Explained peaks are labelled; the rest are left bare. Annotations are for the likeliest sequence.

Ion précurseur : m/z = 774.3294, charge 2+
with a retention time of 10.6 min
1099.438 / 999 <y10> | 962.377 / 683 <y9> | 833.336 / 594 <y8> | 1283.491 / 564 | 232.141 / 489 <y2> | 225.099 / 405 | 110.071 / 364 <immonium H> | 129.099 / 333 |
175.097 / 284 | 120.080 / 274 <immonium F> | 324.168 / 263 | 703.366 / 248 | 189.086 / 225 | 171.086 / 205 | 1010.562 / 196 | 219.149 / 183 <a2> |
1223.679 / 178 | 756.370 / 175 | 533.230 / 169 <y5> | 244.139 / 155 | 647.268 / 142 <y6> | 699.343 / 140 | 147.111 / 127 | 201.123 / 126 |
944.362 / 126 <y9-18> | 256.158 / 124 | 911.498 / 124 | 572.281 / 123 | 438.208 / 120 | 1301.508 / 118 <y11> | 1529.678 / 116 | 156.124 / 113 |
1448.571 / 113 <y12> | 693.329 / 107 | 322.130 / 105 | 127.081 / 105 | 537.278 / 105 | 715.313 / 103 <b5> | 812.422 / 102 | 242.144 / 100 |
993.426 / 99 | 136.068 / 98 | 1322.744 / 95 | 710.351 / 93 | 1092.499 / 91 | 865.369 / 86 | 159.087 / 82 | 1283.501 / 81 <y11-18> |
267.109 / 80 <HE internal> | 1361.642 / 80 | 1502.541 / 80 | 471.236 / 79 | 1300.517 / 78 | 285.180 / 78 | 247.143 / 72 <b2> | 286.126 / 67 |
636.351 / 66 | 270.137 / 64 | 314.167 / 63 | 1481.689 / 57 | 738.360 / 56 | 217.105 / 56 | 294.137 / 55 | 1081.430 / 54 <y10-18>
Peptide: VFW[+15.9949]HEGENGEDGR (fairly high)
Formula: C66H90N20O24
Theoretical neutral mass: 1546.6437 Da
Mass error: +0.4 ppm
Cleavages seen: 8 of 12
Observed mass: 1546.644 Da

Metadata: Digestion protease: trypsin.